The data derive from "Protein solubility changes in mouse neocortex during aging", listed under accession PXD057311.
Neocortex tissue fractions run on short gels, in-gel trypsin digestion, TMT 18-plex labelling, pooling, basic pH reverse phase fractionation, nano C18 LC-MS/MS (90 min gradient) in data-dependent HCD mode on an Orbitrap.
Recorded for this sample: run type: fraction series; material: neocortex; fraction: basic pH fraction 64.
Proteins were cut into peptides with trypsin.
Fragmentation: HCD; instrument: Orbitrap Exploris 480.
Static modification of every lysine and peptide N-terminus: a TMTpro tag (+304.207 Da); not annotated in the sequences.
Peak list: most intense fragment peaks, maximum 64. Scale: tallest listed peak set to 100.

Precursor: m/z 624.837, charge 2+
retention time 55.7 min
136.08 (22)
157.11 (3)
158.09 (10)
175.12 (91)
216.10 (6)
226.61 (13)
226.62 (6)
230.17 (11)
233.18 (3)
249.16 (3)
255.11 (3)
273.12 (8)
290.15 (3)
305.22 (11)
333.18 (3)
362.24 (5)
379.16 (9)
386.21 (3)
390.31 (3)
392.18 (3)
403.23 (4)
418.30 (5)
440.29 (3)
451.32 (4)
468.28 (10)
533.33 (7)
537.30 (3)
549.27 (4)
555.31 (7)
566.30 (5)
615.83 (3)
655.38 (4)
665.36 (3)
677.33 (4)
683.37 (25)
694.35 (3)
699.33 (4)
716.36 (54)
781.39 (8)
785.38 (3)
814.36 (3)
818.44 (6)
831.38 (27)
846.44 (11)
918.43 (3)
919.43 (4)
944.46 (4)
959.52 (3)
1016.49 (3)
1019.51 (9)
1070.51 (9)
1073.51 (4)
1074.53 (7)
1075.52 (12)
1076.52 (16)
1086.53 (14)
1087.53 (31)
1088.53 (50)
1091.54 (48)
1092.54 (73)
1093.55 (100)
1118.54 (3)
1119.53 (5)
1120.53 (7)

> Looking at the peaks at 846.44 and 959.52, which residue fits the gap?
The separation is 113.08, consistent with leucine or isoleucine (L/I) at residue mass 113.08.

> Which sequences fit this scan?
YSQYLDR (very strong)

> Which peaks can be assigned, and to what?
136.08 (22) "Y immonium"
157.11 (3) "y1-H2O+"
158.09 (10) "y1-NH3+"
175.12 (91) "y1+"
216.10 (6) "n/a"
226.61 (13) "n/a"
226.62 (6) "n/a"
230.17 (11) "n/a"
233.18 (3) "n/a"
249.16 (3) "n/a"
255.11 (3) "n/a"
273.12 (8) "y2-NH3+"
290.15 (3) "y2+"
305.22 (11) "cleaved tag"
333.18 (3) "n/a"
362.24 (5) "n/a"
379.16 (9) "internal-SQY"
386.21 (3) "y3-NH3+"
390.31 (3) "n/a"
392.18 (3) "internal-YLD"
403.23 (4) "y3+"
418.30 (5) "n/a"
440.29 (3) "a1+"
451.32 (4) "n/a"
468.28 (10) "b1+"
533.33 (7) "n/a"
537.30 (3) "b2-H2O+"
549.27 (4) "y4-NH3+"
555.31 (7) "b2+"
566.30 (5) "y4+"
615.83 (3) "p-H2O++"
655.38 (4) "a3+"
665.36 (3) "b3-H2O+"
677.33 (4) "y5-NH3+"
683.37 (25) "b3+"
694.35 (3) "y5+"
699.33 (4) "n/a"
716.36 (54) "n/a"
781.39 (8) "y6+"
785.38 (3) "n/a"
814.36 (3) "n/a"
818.44 (6) "a4+"
831.38 (27) "n/a"
846.44 (11) "b4+"
918.43 (3) "n/a"
919.43 (4) "n/a"
944.46 (4) "n/a"
959.52 (3) "b5+"
1016.49 (3) "n/a"
1019.51 (9) "n/a"
1070.51 (9) "n/a"
1073.51 (4) "n/a"
1074.53 (7) "n/a"
1075.52 (12) "n/a"
1076.52 (16) "n/a"
1086.53 (14) "n/a"
1087.53 (31) "n/a"
1088.53 (50) "n/a"
1091.54 (48) "n/a"
1092.54 (73) "n/a"
1093.55 (100) "n/a"
1118.54 (3) "n/a"
1119.53 (5) "n/a"
1120.53 (7) "n/a"

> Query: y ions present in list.
y1, y2, y3, y4, y5 and y6.

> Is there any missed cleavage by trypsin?
It has none.

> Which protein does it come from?
Spliceosome associated factor 3, U4/U6 recycling protein (Sart3, Q9JLI8), residues 351 to 357.